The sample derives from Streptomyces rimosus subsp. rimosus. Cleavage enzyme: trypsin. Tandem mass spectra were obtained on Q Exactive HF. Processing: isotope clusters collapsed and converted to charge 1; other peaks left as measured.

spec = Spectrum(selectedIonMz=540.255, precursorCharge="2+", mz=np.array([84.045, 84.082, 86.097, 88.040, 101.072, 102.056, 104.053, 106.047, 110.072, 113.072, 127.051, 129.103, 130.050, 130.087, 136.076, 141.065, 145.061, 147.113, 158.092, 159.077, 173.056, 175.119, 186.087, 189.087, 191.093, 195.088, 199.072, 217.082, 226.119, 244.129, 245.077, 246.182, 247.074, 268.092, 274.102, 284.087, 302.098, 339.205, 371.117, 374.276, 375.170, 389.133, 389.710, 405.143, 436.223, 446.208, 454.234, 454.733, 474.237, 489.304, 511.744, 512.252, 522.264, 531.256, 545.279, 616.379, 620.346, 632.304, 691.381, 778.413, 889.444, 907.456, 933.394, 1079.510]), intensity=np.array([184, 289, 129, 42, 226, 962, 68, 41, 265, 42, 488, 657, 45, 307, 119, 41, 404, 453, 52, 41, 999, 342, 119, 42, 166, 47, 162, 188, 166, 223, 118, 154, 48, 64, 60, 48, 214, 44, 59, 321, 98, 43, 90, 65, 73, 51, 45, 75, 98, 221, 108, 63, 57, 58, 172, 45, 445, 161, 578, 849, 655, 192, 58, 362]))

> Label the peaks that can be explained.
147.113 = y1 +K, 246.182 = y2 +V, 374.276 = y3 +K, 489.304 = y4 +D, 620.346 = y5 +M, 691.381 = y6 +A, 778.413 = y7 +S, 389.710 = y7^2, 907.456 = y8 +E, 454.234 = y8^2, 511.744 = y9^2 +D, 173.056 = b2 +GD, 302.098 = b3 +E, 389.133 = b4 +S, 933.394 = b9, 129.103 = y1-H2O, 130.087 = y1-NH3, 889.444 = y8-H2O, 284.087 = b3-H2O, 371.117 = b4-H2O, 145.061 = a2, 274.102 = a3, 531.256 = p-H2O^2, 1079.510 = p, 141.065 = SA-H2O internal, 159.077 = SA internal, 189.087 = ES-CO internal, 199.072 = ES-H2O internal, 217.082 = ES internal, 244.129 = DK internal, 245.077 = DE internal, 247.074 = MD internal, 375.170 = MDK internal, 405.143 = SAMD internal, 446.208 = AMDK internal, 474.237 = MDKV internal, 84.045 = imm E-H2O, 84.082 = imm K-NH3, 88.040 = imm D, 102.056 = imm E, 104.053 = imm M

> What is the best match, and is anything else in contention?
GDESAMDKVK (confidence 0.99)